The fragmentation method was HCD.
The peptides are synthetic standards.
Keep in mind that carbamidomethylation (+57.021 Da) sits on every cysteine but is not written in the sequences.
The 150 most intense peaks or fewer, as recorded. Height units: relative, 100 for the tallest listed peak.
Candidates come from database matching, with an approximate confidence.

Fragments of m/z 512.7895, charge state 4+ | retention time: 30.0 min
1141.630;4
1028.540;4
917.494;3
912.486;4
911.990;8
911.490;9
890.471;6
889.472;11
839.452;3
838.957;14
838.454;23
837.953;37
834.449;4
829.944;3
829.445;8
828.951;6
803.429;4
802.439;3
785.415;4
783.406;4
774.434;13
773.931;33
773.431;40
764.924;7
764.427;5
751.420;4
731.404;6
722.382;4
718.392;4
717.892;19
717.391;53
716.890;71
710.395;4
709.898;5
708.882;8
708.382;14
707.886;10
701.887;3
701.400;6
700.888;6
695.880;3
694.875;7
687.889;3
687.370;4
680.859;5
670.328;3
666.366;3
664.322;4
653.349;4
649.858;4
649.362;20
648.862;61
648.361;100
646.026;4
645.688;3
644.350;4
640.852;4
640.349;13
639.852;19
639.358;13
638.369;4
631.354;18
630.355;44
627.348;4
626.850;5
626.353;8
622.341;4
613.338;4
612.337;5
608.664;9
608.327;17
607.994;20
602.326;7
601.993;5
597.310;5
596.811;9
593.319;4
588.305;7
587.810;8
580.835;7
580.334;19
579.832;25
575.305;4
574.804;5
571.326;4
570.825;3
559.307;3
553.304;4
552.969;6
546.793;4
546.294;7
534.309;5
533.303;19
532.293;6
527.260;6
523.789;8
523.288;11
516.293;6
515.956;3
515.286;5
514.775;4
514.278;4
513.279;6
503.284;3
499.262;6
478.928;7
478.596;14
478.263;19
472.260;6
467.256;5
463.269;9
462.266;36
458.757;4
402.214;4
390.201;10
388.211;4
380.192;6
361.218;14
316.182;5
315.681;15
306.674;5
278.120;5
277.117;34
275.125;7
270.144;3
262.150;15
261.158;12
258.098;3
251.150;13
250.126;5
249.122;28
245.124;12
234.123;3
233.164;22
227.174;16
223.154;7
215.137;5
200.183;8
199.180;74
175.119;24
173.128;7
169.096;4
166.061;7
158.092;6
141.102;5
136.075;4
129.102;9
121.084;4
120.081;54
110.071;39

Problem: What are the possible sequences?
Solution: LLFEIHHLRSATPATVSR
Conf.: 99%
Alternative assignments: none

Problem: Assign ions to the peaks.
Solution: 648.361 [y(12)++] | 199.180 [a(2)] | 716.890 [y(13)++] | 648.862 [y(12)++ iso1] | 120.081 [imm F] | 717.391 [y(13)++ iso1] | 630.355 [y(6)] | 773.431 [y(14)++] | 110.071 [imm H] | 837.953 [y(15)++] | 462.266 [y(4)] | 277.117 [int FE] | 773.931 [y(14)++ iso1] | 249.122 [int FE-CO] | 579.832 [y(11)++] | 175.119 [y(1)] | 838.454 [y(15)++ iso1] | 233.164 [int LF-CO] | 607.994 [y(16)+++] | 649.362 [y(12)++ iso2] | 580.334 [y(11)++ iso1] | 533.303 [y(5)] | 717.892 [y(13)++ iso2] | 639.852 [y(12)-NH3++] | 478.263 [y(13)+++] | 631.354 [y(6) iso1] | 608.327 [y(16)+++ iso1] | 227.174 [b(2)] | 315.681 [y(6)++] | 262.150 [y(2)] | 708.382 [y(13)-NH3++] | 361.218 [y(3)] | 838.957 [y(15)++ iso2] | 478.596 [y(13)+++ iso1] | 639.358 [y(12)-H2O++] | 251.150 [int IH] | 640.349 [y(12)-NH3++ iso1] | 774.434 [y(14)++ iso2] | 261.158 [int LF] | 245.124 [y(2)-NH3] | 523.288 [y(10)++] | 889.472 [y(9)] | 390.201 [int LFE] | 707.886 [y(13)-H2O++] | 911.490 [y(16)++] | 608.664 [y(16)+++ iso2] | 463.269 [y(4) iso1] | 708.882 [y(13)-NH3++ iso1] | 523.789 [y(10)++ iso1] | 200.183 [a(2) iso1] | 829.445 [y(15)-NH3++] | 911.990 [y(16)++ iso1] | 275.125 [int HH] | 580.835 [y(11)++ iso2] | 223.154 [int IH-CO] | 764.924 [y(14)-NH3++] | 478.928 [y(13)+++ iso2] | 731.404 [y(7)] | 380.192 [int EIH] | 828.951 [y(15)-H2O++] | 527.260 [int FEIH] | 700.888 [b(12)-H2O++] | 890.471 [y(9) iso1] | 516.293 [y(14)+++ iso1] | 158.092 [y(1)-NH3] | 534.309 [y(5) iso1] | 278.120 [int FE iso1] | 306.674 [y(6)-H2O++] | 316.182 [y(6)++ iso1] | 250.126 [int FE-CO iso1] | 709.898 [b(12)++] | 141.102 [int PA-CO] | 764.427 [y(14)-H2O++] | 169.096 [int PA] | 121.084 [imm F iso1] | 388.211 [int IHH] | 571.326 [y(11)-H2O++ iso1] | 1141.630 [y(11)-NH3] | 785.415 [y(8)-NH3] | 649.858 [y(12)++ iso3] | 1028.540 [y(10)-NH3] | 912.486 [y(16)++ iso2] | 640.852 [y(12)-NH3++ iso2] | 718.392 [y(13)++ iso3] | 710.395 [b(12)++ iso1] | 802.439 [y(8)] | 270.144 [int ATP] | 515.956 [y(14)+++] | 503.284 [b(4)] | 839.452 [y(15)++ iso3] | 570.825 [y(11)-H2O++] | 829.944 [y(15)-NH3++ iso1]

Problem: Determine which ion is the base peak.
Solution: The peak at m/z 648.361 is y(12)++: the last 12 residues (HLRSATPATVSR), charge 2+.

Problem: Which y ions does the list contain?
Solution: y1, y2, y3, y4, y5, y6, y7, y8, y9, y10, y11, y12, y13, y14, y15 and y16.